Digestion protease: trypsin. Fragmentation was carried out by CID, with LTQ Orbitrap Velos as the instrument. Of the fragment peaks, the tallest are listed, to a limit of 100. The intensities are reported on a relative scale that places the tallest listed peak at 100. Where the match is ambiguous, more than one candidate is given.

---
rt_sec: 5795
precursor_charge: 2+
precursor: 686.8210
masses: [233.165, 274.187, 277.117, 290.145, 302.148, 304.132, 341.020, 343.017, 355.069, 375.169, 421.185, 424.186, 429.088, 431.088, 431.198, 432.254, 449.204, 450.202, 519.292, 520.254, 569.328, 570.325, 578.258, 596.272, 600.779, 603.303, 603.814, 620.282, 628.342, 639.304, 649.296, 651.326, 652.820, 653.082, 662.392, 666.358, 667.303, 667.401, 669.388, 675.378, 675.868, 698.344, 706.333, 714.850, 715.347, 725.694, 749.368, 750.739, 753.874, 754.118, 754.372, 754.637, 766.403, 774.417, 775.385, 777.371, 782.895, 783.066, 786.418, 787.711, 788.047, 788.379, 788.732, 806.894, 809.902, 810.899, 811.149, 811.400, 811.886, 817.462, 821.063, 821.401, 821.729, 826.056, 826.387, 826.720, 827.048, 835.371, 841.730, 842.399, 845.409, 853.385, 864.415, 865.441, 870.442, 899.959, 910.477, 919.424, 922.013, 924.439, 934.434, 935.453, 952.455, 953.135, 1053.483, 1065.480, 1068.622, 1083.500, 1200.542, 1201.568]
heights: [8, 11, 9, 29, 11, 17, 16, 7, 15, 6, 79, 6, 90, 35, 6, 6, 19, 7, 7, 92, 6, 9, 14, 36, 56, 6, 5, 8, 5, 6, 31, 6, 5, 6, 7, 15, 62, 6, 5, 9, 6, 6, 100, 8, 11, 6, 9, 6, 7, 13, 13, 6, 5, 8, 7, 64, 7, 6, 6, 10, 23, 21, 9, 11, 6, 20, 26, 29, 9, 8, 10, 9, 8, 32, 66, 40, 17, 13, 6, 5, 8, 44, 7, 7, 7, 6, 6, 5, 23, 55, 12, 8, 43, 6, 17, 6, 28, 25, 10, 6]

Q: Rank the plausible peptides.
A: ATFEFAWVMDR (confidence 99%)

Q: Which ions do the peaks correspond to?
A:
* 277.12 = FE internal
* 290.15 = y(2)
* 302.15 = b(3)-H2O
* 421.19 = y(3)
* 424.19 = FEF internal
* 449.20 = b(4)
* 520.25 = y(4)
* 578.26 = b(5)-H2O
* 596.27 = b(5)
* 600.78 = y(9)++
* 649.30 = b(6)-H2O
* 667.30 = b(6)
* 706.33 = y(5)
* 777.37 = y(6)
* 835.37 = b(7)-H2O
* 853.39 = b(7)
* 924.44 = y(7)
* 934.43 = b(8)-H2O
* 952.46 = b(8)
* 1053.48 = y(8)
* 1065.48 = b(9)-H2O
* 1083.50 = b(9)
* 1200.54 = y(9)

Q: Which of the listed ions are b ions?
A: b4, b5, b6, b7, b8 and b9.

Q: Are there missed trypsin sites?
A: None present.

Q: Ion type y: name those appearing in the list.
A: y2, y3, y4, y5, y6, y7, y8 and y9.

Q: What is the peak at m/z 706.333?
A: Ion: y(5). m/z: 706.333. Corresponds to the last 5 residues (WVMDR), charge 1+.